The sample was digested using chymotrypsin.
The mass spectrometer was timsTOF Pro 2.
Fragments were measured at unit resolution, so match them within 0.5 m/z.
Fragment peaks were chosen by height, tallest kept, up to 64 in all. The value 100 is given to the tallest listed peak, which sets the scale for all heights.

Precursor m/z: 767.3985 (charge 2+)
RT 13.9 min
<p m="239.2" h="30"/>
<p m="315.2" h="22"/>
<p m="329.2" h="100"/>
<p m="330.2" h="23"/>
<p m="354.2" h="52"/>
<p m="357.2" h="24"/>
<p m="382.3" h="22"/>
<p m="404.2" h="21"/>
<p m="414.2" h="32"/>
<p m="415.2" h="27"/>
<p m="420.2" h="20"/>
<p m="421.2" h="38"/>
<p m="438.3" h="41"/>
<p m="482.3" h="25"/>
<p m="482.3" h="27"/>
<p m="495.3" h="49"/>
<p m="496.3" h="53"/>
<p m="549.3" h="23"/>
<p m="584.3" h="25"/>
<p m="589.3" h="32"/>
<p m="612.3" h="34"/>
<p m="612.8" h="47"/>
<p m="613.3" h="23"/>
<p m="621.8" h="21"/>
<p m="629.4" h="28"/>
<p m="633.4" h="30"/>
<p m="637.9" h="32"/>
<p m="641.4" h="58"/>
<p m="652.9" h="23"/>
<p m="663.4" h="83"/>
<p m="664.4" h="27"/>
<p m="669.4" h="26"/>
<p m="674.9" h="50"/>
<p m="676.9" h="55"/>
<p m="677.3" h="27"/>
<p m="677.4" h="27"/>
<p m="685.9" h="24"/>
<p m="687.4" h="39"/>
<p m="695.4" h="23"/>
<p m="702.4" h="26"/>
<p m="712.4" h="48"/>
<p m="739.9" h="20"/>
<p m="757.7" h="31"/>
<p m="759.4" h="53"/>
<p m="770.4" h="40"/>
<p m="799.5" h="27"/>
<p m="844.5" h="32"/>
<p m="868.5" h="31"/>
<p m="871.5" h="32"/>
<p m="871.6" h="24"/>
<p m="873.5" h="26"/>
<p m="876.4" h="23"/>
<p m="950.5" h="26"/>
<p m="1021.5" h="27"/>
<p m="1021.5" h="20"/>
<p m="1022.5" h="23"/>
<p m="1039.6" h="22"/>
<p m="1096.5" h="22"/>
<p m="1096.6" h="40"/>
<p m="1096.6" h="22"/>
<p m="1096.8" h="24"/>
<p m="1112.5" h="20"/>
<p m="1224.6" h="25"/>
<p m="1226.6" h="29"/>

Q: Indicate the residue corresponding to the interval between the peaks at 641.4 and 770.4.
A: Taking the difference yields 129.0, in agreement with glutamate (E), residue mass 129.0.

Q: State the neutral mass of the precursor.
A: The expression (m/z − 1.00728) × 2 evaluates to 1532.782 Da.

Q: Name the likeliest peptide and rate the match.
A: {"GEGLGVKETPQQKY": 0.99}

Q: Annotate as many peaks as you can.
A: {"438.3": "y3", "663.4": "y5", "1021.5": "y8", "589.3": "y10++", "357.2": "b4", "414.2": "b5", "641.4": "b7", "770.4": "b8", "871.5": "b9", "1096.6": "b11", "1224.6": "b12", "612.8": "b12++", "676.9": "b13++", "420.2": "y3-H2O", "549.3": "y4-NH3", "876.4": "y7-NH3", "495.3": "b6-H2O", "950.5": "b10-H2O", "329.2": "a4", "664.4": "y5 isotope"}